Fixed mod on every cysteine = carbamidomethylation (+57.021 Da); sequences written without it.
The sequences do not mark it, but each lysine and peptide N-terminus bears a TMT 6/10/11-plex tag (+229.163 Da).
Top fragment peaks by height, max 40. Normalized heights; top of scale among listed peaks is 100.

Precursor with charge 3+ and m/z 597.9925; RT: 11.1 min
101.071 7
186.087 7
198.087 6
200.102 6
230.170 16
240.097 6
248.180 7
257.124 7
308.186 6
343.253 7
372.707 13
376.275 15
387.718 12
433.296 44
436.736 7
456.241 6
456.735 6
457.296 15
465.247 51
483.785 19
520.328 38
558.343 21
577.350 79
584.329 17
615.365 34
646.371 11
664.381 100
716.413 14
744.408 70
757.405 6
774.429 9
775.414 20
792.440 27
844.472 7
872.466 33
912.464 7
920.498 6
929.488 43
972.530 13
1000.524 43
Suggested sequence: INTGEQGAQSGSGK 99%
Theoretical neutral mass: 1790.9528 Da | Error: +1.6 ppm | Share of listed intensity explained: 83% | Bonds covered: 13 of 13 | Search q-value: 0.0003 | Neutral mass: 1790.956 Da
Peak annotations:
101.071 7 imm. Q
186.087 7 QG internal
198.087 6 unknown
200.102 6 AQ internal
230.170 16 whole tag
240.097 6 unknown
248.180 7 unknown
257.124 7 QGA internal
308.186 6 unknown
343.253 7 b1
372.707 13 unknown
376.275 15 y1
387.718 12 y6-H2O(2+)
433.296 44 y2
436.736 7 unknown
456.241 6 unknown
456.735 6 unknown
457.296 15 b2
465.247 51 unknown
483.785 19 unknown
520.328 38 y3
558.343 21 b3
577.350 79 y4
584.329 17 unknown
615.365 34 b4
646.371 11 y5-H2O
664.381 100 y5
716.413 14 a5
744.408 70 b5
757.405 6 unknown
774.429 9 y6-H2O
775.414 20 y6-NH3
792.440 27 y6
844.472 7 a6
872.466 33 b6
912.464 7 b7-NH3
920.498 6 y8
929.488 43 b7
972.530 13 a8
1000.524 43 b8

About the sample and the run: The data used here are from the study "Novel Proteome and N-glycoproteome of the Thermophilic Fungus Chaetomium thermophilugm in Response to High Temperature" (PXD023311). Source species: Thermochaetoides thermophila. Sample details: strain: CGMCC 3.17990; material: mycelium; medium: CCM medium; time: 3 days growth; temperature: 30, 50 and 55 °C mixed in one TMT set; fraction: 17. The peptides come from proteins digested with trypsin. The fragmentation method was HCD, and the measurements were made on Q Exactive Plus.